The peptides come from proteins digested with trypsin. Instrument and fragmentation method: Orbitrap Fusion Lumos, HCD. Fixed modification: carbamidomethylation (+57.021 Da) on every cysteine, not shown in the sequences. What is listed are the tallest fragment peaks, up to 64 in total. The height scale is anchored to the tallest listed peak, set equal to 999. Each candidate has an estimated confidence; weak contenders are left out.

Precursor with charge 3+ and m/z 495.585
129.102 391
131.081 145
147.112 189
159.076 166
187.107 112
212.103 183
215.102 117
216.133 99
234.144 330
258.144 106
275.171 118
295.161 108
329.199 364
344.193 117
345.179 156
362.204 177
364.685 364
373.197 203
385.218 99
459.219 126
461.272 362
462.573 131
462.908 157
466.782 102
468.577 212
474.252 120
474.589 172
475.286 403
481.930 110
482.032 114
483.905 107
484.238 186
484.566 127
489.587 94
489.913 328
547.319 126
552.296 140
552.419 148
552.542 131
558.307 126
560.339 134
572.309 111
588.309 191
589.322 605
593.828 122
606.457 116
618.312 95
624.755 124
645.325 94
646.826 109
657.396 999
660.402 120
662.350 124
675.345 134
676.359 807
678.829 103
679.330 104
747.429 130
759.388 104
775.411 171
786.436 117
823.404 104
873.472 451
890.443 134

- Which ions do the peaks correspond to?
  129.10: b2 2+; 147.11: y1; 216.13: y2-H2O; 234.14: y2; 344.19: y3-H2O; 345.18: y3-NH3; 362.20: y3; 474.25: precursor-CH4SO 3+; 474.59: precursor-CH4SO 3+ isotope; 475.29: y4; 489.59: precursor-H2O 3+; 489.91: precursor-NH3 3+; 572.31: y5-NH3; 589.32: y5; 645.33: b5-NH3; 646.83: y11-CH4SO 2+; 662.35: b5; 676.36: y6; 678.83: y11 2+; 679.33: y11 2+ isotope; 823.40: y7

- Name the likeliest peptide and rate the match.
  KKEFEM[Oxidation]SNLQSK
Posterior probability: 0.99

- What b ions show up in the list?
  b2 and b5.